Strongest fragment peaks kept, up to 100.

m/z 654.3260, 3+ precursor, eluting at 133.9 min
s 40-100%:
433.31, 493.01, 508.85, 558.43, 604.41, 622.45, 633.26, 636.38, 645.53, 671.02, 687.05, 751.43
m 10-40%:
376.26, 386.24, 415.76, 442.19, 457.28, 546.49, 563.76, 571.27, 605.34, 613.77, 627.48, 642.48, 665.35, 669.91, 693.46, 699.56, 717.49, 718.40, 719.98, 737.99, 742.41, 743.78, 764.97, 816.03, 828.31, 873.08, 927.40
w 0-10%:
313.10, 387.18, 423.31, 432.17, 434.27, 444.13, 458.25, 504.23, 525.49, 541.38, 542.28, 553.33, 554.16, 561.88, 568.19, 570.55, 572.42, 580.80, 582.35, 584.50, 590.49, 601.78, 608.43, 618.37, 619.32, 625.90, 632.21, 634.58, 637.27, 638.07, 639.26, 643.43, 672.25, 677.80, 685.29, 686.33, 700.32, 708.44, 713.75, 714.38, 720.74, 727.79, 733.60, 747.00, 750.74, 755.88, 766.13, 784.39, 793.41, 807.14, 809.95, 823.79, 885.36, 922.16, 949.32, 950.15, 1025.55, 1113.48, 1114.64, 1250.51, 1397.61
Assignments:
y1 376.26
y2 433.31
y3 546.49
y4 693.46
y6^2+ 508.85
y7^2+ 558.43
y8^2+ 622.45
y9^2+ 687.05
y10^2+ 751.43
y11^2+ 816.03
y12^2+ 873.08
y12^3+ 582.35
b11^2+ 708.44
b12^2+ 764.97
b13^2+ 793.41
y10-H2O^2+ 742.41
b3-H2O 313.10
b4-H2O 442.19
b5-H2O 571.27
b7-H2O 828.31
b8-H2O 927.40
b9-H2O 1113.48
b10-H2O 1250.51
b10-H2O^2+ 625.90
b11-H2O 1397.61
b11-H2O^2+ 699.56
b12-H2O^2+ 755.88
y2 13C 434.27
b5-H2O 13C 572.42
b9-H2O 13C 1114.64
ID: ESNEEEQVWHFLGK[+229.1629], 0.99
Error: +1.6 ppm | Matched intensity: 39% | Bond coverage: 11 of 13 | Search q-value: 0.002 | Protein: Inorganic pyrophosphatase 2, mitochondrial (PPA2, Q9H2U2) | Residues the ladder does not order: E1-S2, W9-H10

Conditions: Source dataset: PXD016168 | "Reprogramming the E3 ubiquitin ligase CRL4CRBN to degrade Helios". The sample was obtained from Homo sapiens. The sample: run type: fraction series; strain: Jurkat; material: cells; health: T-cell acute lymphoblastic leukemia cell line; time: 4 hours; tmt channels: vehicle (DMSO) x3, ALV1 1 µM, ALV2 1 µM; fraction: 11. The peptides result from digestion with trypsin. Precursors were fragmented using CID; instrument: Orbitrap Fusion Lumos. Fragment tolerance: 0.5 m/z.